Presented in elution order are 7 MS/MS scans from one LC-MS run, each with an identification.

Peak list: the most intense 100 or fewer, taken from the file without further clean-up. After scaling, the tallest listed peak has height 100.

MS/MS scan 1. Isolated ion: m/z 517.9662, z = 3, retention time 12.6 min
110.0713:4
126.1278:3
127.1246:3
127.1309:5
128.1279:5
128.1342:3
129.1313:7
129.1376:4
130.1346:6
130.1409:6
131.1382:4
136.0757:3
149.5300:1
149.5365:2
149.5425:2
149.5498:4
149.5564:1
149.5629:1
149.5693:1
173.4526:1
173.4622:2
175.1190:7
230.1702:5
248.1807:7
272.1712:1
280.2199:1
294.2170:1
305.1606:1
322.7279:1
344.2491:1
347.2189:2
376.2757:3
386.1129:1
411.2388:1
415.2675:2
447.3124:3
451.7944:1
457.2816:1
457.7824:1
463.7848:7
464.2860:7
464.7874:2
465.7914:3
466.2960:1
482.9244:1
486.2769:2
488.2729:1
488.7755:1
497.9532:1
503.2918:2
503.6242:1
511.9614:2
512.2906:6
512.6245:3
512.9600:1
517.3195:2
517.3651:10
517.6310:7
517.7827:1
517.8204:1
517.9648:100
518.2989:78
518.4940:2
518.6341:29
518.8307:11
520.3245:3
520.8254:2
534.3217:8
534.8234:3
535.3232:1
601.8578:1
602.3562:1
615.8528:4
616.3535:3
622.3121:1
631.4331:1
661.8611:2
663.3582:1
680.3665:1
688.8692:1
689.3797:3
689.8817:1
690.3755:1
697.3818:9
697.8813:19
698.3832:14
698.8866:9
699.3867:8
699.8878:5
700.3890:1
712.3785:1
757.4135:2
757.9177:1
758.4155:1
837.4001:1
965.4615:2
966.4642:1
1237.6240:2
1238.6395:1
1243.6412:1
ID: (tmt)-K(tmt)GANTHYFR
Probability correct: 99%
Calculated mass: 1550.8723 Da; Share of listed intensity explained: 63%; Protein's organism: Homo sapiens
Identified fragments: 110.0713 -> Imm-H | 126.1278 -> reporter ion | 127.1246 -> reporter ion | 127.1309 -> reporter ion | 128.1279 -> reporter ion | 128.1342 -> reporter ion | 129.1313 -> reporter ion | 129.1376 -> reporter ion | 130.1346 -> reporter ion | 130.1409 -> reporter ion | 131.1382 -> reporter ion | 136.0757 -> Imm-Y | 175.1190 -> y1+ | 230.1702 -> cleaved tag | 294.2170 -> b1++ | 305.1606 -> y2-NH3+ | 322.7279 -> b2++ | 415.2675 -> b4++ | 457.2816 -> b5-NH3++ | 457.7824 -> b5-NH3++ isotope | 465.7914 -> b5++ | 466.2960 -> b5++ isotope | 511.9614 -> precursor-H2O+++ | 512.2906 -> precursor-NH3+++ | 512.6245 -> precursor-NH3+++ isotope | 512.9600 -> precursor-NH3+++ 2nd isotope | 517.9648 -> precursor+++ | 518.2989 -> precursor+++ isotope | 518.6341 -> precursor+++ 2nd isotope | 534.3217 -> b6++ | 534.8234 -> b6++ isotope | 535.3232 -> b6++ 2nd isotope | 615.8528 -> b7++ | 616.3535 -> b7++ isotope | 622.3121 -> y4+ | 837.4001 -> y6+ | 965.4615 -> y8+ | 966.4642 -> y8+ isotope

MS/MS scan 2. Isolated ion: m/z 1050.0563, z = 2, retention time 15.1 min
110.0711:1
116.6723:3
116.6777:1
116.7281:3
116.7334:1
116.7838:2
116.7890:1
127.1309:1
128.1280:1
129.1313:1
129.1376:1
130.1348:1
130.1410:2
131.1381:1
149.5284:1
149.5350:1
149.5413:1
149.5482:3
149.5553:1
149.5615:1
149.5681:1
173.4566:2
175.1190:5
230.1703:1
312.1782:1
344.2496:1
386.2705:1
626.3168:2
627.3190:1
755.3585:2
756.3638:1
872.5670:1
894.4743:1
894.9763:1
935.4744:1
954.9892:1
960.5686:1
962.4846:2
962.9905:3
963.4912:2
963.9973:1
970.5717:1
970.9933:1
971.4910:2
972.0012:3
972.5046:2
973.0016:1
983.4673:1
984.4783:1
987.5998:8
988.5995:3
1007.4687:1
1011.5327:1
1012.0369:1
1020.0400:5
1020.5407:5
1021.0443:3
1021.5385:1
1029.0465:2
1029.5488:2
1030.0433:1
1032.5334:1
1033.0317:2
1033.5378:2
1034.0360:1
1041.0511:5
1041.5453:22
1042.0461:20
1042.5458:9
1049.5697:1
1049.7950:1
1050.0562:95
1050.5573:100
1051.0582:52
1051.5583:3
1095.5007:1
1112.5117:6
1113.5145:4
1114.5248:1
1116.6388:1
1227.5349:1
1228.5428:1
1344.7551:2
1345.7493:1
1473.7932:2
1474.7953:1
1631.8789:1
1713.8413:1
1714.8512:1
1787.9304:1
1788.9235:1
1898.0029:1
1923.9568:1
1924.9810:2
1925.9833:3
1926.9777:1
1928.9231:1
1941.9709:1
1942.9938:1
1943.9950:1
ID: (tmt)-RK(tmt)EDEVEEWQHR
Probability correct: 99%
Calculated mass: 2098.0961 Da; Share of listed intensity explained: 84%; Protein's organism: Homo sapiens
Identified fragments: 110.0711 -> Imm-H | 127.1309 -> reporter ion | 128.1280 -> reporter ion | 129.1313 -> reporter ion | 129.1376 -> reporter ion | 130.1348 -> reporter ion | 130.1410 -> reporter ion | 131.1381 -> reporter ion | 175.1190 -> y1+ | 230.1703 -> cleaved tag | 312.1782 -> y2+ | 386.2705 -> b1+ | 626.3168 -> y4+ | 627.3190 -> y4+ isotope | 755.3585 -> y5+ | 756.3638 -> y5+ isotope | 872.5670 -> b3+ | 894.4743 -> b10++ | 894.9763 -> b10++ isotope | 962.9905 -> b11++ | 963.4912 -> b11++ isotope | 963.9973 -> b11++ 2nd isotope | 970.5717 -> b4-NH3+ | 983.4673 -> y7+ | 984.4783 -> y7+ isotope | 987.5998 -> b4+ | 988.5995 -> b4+ isotope | 1041.0511 -> precursor-H2O++ | 1041.5453 -> precursor-NH3++ | 1042.0461 -> precursor-NH3++ isotope | 1042.5458 -> precursor-NH3++ 2nd isotope | 1050.0562 -> precursor++ | 1050.5573 -> precursor++ isotope | 1051.0582 -> precursor++ 2nd isotope | 1051.5583 -> precursor++ 3rd isotope | 1095.5007 -> y8-NH3+ | 1112.5117 -> y8+ | 1113.5145 -> y8+ isotope | 1114.5248 -> y8+ 2nd isotope | 1116.6388 -> b5+ | 1227.5349 -> y9+ | 1228.5428 -> y9+ isotope | 1344.7551 -> b7+ | 1345.7493 -> b7+ isotope | 1473.7932 -> b8+ | 1474.7953 -> b8+ isotope | 1713.8413 -> y11+ | 1714.8512 -> y11+ isotope | 1787.9304 -> b10+ | 1788.9235 -> b10+ isotope | 1924.9810 -> b11+ | 1925.9833 -> b11+ isotope | 1926.9777 -> b11+ 2nd isotope

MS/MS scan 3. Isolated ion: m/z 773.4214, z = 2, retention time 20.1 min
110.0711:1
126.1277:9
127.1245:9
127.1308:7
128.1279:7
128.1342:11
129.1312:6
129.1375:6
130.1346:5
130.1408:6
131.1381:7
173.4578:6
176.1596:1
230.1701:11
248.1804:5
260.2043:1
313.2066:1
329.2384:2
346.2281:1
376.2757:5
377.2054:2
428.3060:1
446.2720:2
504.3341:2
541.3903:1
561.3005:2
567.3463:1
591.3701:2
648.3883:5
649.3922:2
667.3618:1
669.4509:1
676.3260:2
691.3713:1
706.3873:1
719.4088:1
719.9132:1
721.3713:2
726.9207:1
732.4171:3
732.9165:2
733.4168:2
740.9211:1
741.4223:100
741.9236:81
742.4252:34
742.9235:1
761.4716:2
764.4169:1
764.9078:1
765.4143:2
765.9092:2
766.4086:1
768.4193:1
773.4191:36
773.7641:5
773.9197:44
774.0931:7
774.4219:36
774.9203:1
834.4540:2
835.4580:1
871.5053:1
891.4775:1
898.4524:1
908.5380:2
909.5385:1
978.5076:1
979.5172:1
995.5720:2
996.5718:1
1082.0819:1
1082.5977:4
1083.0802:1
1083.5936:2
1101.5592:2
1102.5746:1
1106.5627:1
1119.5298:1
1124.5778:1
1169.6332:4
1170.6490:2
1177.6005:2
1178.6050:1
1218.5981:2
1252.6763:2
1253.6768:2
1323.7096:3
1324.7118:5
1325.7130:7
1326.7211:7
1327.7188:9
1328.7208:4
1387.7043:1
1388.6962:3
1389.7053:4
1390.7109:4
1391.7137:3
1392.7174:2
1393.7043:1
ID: (tmt)-M(ox)SSSFLGSQK(tmt)
Probability correct: 90%
Calculated mass: 1544.8274 Da; Share of listed intensity explained: 79%; Protein's organism: Homo sapiens
Identified fragments: 126.1277 -> reporter ion | 127.1245 -> reporter ion | 127.1308 -> reporter ion | 128.1279 -> reporter ion | 128.1342 -> reporter ion | 129.1312 -> reporter ion | 129.1375 -> reporter ion | 130.1346 -> reporter ion | 130.1408 -> reporter ion | 131.1381 -> reporter ion | 230.1701 -> cleaved tag | 376.2757 -> y1+ | 377.2054 -> b1+ | 504.3341 -> y2+ | 591.3701 -> y3+ | 648.3883 -> y4+ | 649.3922 -> y4+ isotope | 721.3713 -> b5-CH4SO+ | 741.4223 -> precursor-CH4SO++ | 741.9236 -> precursor-CH4SO++ isotope | 742.4252 -> precursor-CH4SO++ 2nd isotope | 742.9235 -> precursor-CH4SO++ 3rd isotope | 761.4716 -> y5+ | 764.4169 -> precursor-H2O++ | 764.9078 -> precursor-NH3++ | 765.4143 -> precursor-NH3++ isotope | 765.9092 -> precursor-NH3++ 2nd isotope | 766.4086 -> precursor-NH3++ 3rd isotope | 773.4191 -> precursor++ | 773.9197 -> precursor++ isotope | 774.4219 -> precursor++ 2nd isotope | 774.9203 -> precursor++ 3rd isotope | 834.4540 -> b6-CH4SO+ | 835.4580 -> b6-CH4SO+ isotope | 891.4775 -> b7-CH4SO+ | 898.4524 -> b6+ | 908.5380 -> y6+ | 909.5385 -> y6+ isotope | 978.5076 -> b8-CH4SO+ | 979.5172 -> b8-CH4SO+ isotope | 995.5720 -> y7+ | 996.5718 -> y7+ isotope | 1082.5977 -> y8+ | 1083.5936 -> y8+ isotope | 1106.5627 -> b9-CH4SO+ | 1169.6332 -> y9+

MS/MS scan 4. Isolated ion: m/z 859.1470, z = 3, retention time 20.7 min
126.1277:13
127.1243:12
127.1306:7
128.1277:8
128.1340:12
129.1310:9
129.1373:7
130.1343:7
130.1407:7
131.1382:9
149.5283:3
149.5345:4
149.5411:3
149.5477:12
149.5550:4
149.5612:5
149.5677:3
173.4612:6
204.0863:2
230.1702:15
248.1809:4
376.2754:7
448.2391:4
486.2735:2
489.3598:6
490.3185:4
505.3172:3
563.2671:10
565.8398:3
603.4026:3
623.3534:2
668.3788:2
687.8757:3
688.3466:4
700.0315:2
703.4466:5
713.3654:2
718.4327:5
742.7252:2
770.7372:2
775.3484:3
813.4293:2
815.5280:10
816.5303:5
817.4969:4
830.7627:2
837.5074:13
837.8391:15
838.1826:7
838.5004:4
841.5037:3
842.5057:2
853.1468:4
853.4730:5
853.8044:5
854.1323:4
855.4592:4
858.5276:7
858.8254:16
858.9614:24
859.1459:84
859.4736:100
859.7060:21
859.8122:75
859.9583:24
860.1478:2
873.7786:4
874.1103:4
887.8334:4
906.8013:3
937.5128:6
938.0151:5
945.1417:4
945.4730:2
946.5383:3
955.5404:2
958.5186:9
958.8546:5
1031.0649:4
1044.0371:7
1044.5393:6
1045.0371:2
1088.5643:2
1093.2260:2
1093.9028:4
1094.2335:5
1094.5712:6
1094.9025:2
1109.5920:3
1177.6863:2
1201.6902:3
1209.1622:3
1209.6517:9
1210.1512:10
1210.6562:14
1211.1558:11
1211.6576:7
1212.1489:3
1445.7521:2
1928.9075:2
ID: (tmt)-K(tmt)QIEEDEDREIQDIK(tmt)
Probability correct: 90%
Calculated mass: 2574.4109 Da; Share of listed intensity explained: 50%; Protein's organism: Homo sapiens
Identified fragments: 126.1277 -> reporter ion | 127.1243 -> reporter ion | 127.1306 -> reporter ion | 128.1277 -> reporter ion | 128.1340 -> reporter ion | 129.1310 -> reporter ion | 129.1373 -> reporter ion | 130.1343 -> reporter ion | 130.1407 -> reporter ion | 131.1382 -> reporter ion | 230.1702 -> cleaved tag | 376.2754 -> y1+ | 489.3598 -> y2+ | 565.8398 -> y7++ | 623.3534 -> y8++ | 687.8757 -> y9++ | 853.1468 -> precursor-H2O+++ | 859.1459 -> precursor+++ | 859.4736 -> precursor+++ isotope | 859.8122 -> precursor+++ 2nd isotope | 860.1478 -> precursor+++ 3rd isotope | 1044.0371 -> b13++ | 1044.5393 -> b13++ isotope | 1045.0371 -> b13++ 2nd isotope | 1201.6902 -> b6+ | 1445.7521 -> b8+

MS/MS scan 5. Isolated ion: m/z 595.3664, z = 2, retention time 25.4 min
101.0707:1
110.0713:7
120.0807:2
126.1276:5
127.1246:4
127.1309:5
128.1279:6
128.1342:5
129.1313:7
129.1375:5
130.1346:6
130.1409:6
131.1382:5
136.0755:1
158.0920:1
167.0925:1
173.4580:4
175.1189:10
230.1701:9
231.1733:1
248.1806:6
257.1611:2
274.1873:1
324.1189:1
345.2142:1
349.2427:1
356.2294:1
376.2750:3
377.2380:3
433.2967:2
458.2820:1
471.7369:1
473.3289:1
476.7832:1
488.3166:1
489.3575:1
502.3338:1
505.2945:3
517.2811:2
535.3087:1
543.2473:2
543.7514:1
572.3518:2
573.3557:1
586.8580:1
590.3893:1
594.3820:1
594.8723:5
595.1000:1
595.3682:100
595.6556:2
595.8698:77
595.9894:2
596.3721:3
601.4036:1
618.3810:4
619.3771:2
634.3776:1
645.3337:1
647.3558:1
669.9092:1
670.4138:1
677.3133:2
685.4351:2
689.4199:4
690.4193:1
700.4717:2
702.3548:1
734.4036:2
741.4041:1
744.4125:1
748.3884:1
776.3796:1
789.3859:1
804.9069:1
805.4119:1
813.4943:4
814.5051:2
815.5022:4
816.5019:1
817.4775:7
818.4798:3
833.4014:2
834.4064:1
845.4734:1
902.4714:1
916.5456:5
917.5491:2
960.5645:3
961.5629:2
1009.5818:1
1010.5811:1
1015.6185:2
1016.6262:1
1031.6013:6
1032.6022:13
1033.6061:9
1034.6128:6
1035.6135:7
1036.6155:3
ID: (tmt)-FQIAQVVR
Probability correct: 99%
Calculated mass: 1188.7182 Da; Share of listed intensity explained: 70%; Protein's organism: Homo sapiens
Identified fragments: 101.0707 -> Imm-Q | 120.0807 -> Imm-F | 126.1276 -> reporter ion | 127.1246 -> reporter ion | 127.1309 -> reporter ion | 128.1279 -> reporter ion | 128.1342 -> reporter ion | 129.1313 -> reporter ion | 129.1375 -> reporter ion | 130.1346 -> reporter ion | 130.1409 -> reporter ion | 131.1382 -> reporter ion | 158.0920 -> y1-NH3+ | 175.1189 -> y1+ | 230.1701 -> cleaved tag | 231.1733 -> cleaved tag isotope | 257.1611 -> y2-NH3+ | 274.1873 -> y2+ | 349.2427 -> a1+ | 356.2294 -> y3-NH3+ | 377.2380 -> b1+ | 505.2945 -> b2+ | 572.3518 -> y5+ | 573.3557 -> y5+ isotope | 586.8580 -> precursor-NH3++ | 590.3893 -> a3+ | 595.3682 -> precursor++ | 595.8698 -> precursor++ isotope | 596.3721 -> precursor++ 2nd isotope | 618.3810 -> b3+ | 685.4351 -> y6+ | 689.4199 -> b4+ | 690.4193 -> b4+ isotope | 813.4943 -> y7+ | 814.5051 -> y7+ isotope | 817.4775 -> b5+ | 818.4798 -> b5+ isotope | 916.5456 -> b6+ | 917.5491 -> b6+ isotope | 1015.6185 -> b7+ | 1016.6262 -> b7+ isotope
Likely co-fragmented peptide: (tmt)-ATDC(cam)VGHDVVTLLR, charge 3, m/z 595.66; its peaks: 502.3338 -> y4+ | 517.2811 -> b3+ | 601.4036 -> y5+ | 677.3133 -> b4+ | 700.4717 -> y6+ | 776.3796 -> b5+ | 815.5022 -> y7+ | 833.4014 -> b6+ | 1009.5818 -> y9+

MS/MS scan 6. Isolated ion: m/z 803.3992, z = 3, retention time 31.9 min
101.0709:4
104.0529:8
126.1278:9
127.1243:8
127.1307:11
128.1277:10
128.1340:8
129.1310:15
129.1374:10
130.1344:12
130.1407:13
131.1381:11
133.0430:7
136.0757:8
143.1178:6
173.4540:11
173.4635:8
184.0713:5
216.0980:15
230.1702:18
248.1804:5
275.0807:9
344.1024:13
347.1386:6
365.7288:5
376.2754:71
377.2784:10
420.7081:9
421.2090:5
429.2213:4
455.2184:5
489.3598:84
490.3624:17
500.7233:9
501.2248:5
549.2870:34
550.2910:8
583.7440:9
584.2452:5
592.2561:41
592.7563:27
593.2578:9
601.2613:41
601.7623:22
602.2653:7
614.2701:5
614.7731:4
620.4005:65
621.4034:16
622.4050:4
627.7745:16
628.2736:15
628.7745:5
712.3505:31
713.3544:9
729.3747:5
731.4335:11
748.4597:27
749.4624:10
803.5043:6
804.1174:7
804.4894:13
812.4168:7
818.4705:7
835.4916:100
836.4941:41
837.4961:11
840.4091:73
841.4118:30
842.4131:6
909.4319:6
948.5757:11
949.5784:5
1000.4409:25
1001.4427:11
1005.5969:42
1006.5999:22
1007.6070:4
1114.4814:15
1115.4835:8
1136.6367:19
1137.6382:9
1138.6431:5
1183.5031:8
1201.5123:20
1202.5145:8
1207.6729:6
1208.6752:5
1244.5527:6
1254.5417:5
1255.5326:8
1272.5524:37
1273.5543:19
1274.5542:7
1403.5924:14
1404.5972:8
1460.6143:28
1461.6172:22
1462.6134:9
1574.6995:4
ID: (tmt)-FGDYQC(cam)NSAMGISQMLK(tmt)
Probability correct: 99%
Calculated mass: 2407.1740 Da; Share of listed intensity explained: 79%; Protein's organism: Homo sapiens
Identified fragments: 101.0709 -> Imm-Q | 104.0529 -> Imm-M | 126.1278 -> reporter ion | 127.1243 -> reporter ion | 127.1307 -> reporter ion | 128.1277 -> reporter ion | 128.1340 -> reporter ion | 129.1310 -> reporter ion | 129.1374 -> reporter ion | 130.1344 -> reporter ion | 130.1407 -> reporter ion | 131.1381 -> reporter ion | 133.0430 -> Imm-C(cam) | 136.0757 -> Imm-Y | 216.0980 -> internal SQ | 230.1702 -> cleaved tag | 275.0807 -> internal C(cam)N | 347.1386 -> internal SQM | 376.2754 -> y1+ | 377.2784 -> y1+ isotope | 489.3598 -> y2+ | 490.3624 -> y2+ isotope | 549.2870 -> b3+ | 550.2910 -> b3+ isotope | 620.4005 -> y3+ | 621.4034 -> y3+ isotope | 622.4050 -> y3+ 2nd isotope | 712.3505 -> b4+ | 713.3544 -> b4+ isotope | 731.4335 -> y4-NH3+ | 748.4597 -> y4+ | 749.4624 -> y4+ isotope | 812.4168 -> a5+ | 818.4705 -> y5-NH3+ | 835.4916 -> y5+ | 836.4941 -> y5+ isotope | 837.4961 -> y5+ 2nd isotope | 840.4091 -> b5+ | 841.4118 -> b5+ isotope | 842.4131 -> b5+ 2nd isotope | 948.5757 -> y6+ | 949.5784 -> y6+ isotope | 1000.4409 -> b6+ | 1001.4427 -> b6+ isotope | 1005.5969 -> y7+ | 1006.5999 -> y7+ isotope | 1007.6070 -> y7+ 2nd isotope | 1114.4814 -> b7+ | 1115.4835 -> b7+ isotope | 1136.6367 -> y8+ | 1137.6382 -> y8+ isotope | 1138.6431 -> y8+ 2nd isotope | 1183.5031 -> b8-H2O+ | 1201.5123 -> b8+ | 1202.5145 -> b8+ isotope | 1207.6729 -> y9+ | 1208.6752 -> y9+ isotope | 1244.5527 -> a9+ | 1254.5417 -> b9-H2O+ | 1255.5326 -> b9-NH3+ | 1272.5524 -> b9+ | 1273.5543 -> b9+ isotope | 1274.5542 -> b9+ 2nd isotope | 1403.5924 -> b10+ | 1404.5972 -> b10+ isotope | 1460.6143 -> b11+ | 1461.6172 -> b11+ isotope | 1462.6134 -> b11+ 2nd isotope

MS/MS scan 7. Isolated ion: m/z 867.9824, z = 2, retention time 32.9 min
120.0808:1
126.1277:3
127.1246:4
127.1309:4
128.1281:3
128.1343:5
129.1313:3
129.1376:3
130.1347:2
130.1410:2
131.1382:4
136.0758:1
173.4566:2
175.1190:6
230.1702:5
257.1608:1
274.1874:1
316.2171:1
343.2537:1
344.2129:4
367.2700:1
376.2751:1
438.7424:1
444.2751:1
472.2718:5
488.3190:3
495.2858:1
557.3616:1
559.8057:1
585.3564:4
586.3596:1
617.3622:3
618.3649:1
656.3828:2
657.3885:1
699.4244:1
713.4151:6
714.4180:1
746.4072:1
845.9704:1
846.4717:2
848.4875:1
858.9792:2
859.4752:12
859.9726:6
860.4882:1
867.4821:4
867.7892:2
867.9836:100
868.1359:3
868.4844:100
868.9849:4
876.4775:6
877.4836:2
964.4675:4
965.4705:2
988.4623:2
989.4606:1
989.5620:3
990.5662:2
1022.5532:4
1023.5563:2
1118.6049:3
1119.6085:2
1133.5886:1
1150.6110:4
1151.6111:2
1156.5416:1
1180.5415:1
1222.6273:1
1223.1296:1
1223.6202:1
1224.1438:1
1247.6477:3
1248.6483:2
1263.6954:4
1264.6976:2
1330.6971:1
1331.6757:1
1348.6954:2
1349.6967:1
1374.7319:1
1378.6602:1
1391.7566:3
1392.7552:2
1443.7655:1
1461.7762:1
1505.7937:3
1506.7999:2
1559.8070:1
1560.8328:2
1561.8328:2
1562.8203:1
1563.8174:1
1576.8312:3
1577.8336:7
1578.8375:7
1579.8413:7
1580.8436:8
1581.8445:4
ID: (tmt)-NQLQYLEETLVR
Probability correct: 99%
Calculated mass: 1733.9515 Da; Share of listed intensity explained: 76%; Protein's organism: Homo sapiens
Identified fragments: 126.1277 -> reporter ion | 127.1246 -> reporter ion | 127.1309 -> reporter ion | 128.1281 -> reporter ion | 128.1343 -> reporter ion | 129.1313 -> reporter ion | 129.1376 -> reporter ion | 130.1347 -> reporter ion | 130.1410 -> reporter ion | 131.1382 -> reporter ion | 136.0758 -> Imm-Y | 175.1190 -> y1+ | 230.1702 -> cleaved tag | 257.1608 -> y2-NH3+ | 274.1874 -> y2+ | 316.2171 -> a1+ | 344.2129 -> b1+ | 444.2751 -> a2+ | 472.2718 -> b2+ | 488.3190 -> y4+ | 557.3616 -> a3+ | 585.3564 -> b3+ | 586.3596 -> b3+ isotope | 617.3622 -> y5+ | 618.3649 -> y5+ isotope | 713.4151 -> b4+ | 714.4180 -> b4+ isotope | 746.4072 -> y6+ | 848.4875 -> a5+ | 858.9792 -> precursor-H2O++ | 867.9836 -> precursor++ | 868.4844 -> precursor++ isotope | 868.9849 -> precursor++ 2nd isotope | 876.4775 -> b5+ | 877.4836 -> b5+ isotope | 989.5620 -> b6+ | 990.5662 -> b6+ isotope | 1022.5532 -> y8+ | 1023.5563 -> y8+ isotope | 1118.6049 -> b7+ | 1119.6085 -> b7+ isotope | 1133.5886 -> y9-NH3+ | 1150.6110 -> y9+ | 1151.6111 -> y9+ isotope | 1247.6477 -> b8+ | 1248.6483 -> b8+ isotope | 1263.6954 -> y10+ | 1264.6976 -> y10+ isotope | 1331.6757 -> b9-NH3+ | 1348.6954 -> b9+ | 1349.6967 -> b9+ isotope | 1374.7319 -> y11-NH3+ | 1391.7566 -> y11+ | 1392.7552 -> y11+ isotope | 1443.7655 -> b10-H2O+ | 1461.7762 -> b10+
Likely co-fragmented peptide: (tmt)-ESPLC(cam)GDVSFVTDPC(cam)SLNAFR, charge 3, m/z 867.41; its peaks: 656.3828 -> b4+ | 964.4675 -> y8+ | 988.4623 -> b7+ | 1180.5415 -> y10+

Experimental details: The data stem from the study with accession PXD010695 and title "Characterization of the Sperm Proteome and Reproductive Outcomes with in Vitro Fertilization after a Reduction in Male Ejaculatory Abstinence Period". Derived from Homo sapiens. Sample details: material: sperm from semen; clinical group: normal. Digestion enzyme: trypsin. Spectra were recorded on Orbitrap Fusion using HCD fragmentation.